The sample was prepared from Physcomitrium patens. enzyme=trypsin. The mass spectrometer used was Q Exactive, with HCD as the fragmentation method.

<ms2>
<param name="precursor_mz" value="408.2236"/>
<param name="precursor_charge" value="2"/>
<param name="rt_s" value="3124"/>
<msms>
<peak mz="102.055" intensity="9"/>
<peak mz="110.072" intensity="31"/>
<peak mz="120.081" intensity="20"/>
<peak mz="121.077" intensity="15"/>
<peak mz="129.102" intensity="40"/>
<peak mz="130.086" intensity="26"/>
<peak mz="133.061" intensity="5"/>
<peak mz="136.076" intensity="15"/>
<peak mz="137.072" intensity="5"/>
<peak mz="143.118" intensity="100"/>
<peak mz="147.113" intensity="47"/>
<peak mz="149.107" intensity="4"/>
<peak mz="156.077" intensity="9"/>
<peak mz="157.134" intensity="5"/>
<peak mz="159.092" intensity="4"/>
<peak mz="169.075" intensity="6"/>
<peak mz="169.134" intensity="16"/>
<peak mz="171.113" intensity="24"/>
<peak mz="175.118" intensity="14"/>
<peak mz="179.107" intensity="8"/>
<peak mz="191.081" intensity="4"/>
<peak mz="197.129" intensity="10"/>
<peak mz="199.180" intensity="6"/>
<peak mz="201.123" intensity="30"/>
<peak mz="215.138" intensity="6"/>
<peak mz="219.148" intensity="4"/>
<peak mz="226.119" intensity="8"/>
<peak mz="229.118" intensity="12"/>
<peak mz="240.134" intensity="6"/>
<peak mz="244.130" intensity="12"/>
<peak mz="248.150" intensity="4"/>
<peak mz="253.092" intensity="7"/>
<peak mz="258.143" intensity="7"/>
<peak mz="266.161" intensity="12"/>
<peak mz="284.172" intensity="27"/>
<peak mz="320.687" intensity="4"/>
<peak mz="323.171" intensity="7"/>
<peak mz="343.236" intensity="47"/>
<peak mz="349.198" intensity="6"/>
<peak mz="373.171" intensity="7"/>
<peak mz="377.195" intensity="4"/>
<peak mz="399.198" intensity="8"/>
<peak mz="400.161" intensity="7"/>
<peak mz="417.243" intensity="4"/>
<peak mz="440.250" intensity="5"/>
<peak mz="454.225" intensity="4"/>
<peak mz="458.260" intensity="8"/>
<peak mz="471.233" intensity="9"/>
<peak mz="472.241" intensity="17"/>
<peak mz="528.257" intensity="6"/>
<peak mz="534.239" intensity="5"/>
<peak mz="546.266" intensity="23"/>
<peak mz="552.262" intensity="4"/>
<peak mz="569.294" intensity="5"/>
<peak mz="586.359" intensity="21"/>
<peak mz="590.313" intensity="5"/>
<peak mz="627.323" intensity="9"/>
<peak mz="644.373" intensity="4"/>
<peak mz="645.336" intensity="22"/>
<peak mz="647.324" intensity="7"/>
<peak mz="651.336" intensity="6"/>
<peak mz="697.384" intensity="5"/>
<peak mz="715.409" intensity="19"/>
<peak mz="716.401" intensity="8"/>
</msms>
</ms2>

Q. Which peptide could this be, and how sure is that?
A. GLVFDHK
Est. probability: 0.99
Could also be: none

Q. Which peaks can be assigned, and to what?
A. 143.12 [a2] | 147.11 [y1] | 129.10 [y1-H2O] | 110.07 [immonium H] | 284.17 [y2] | 130.09 [y1-NH3] | 171.11 [b2] | 546.27 [y4] | 645.34 [y5] | 120.08 [immonium F] | 266.16 [y2-H2O] | 627.32 [y5-H2O] | 399.20 [y3] | 253.09 [DH internal] | 323.17 [y5++] | 400.16 [FDH internal] | 528.26 [y4-H2O]

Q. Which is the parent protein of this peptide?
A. T-complex protein 1 subunit delta (LOC112272873, A0A2K1IXN1), residues 218 to 224 (shared; other genes: 1).

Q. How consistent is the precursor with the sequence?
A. By calculation the m/z is 408.2241, which means an error of -1.3 ppm.

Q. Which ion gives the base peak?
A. m/z 143.118 is labelled a2, which refers to the first 2 residues (GL), charge 1+, minus CO.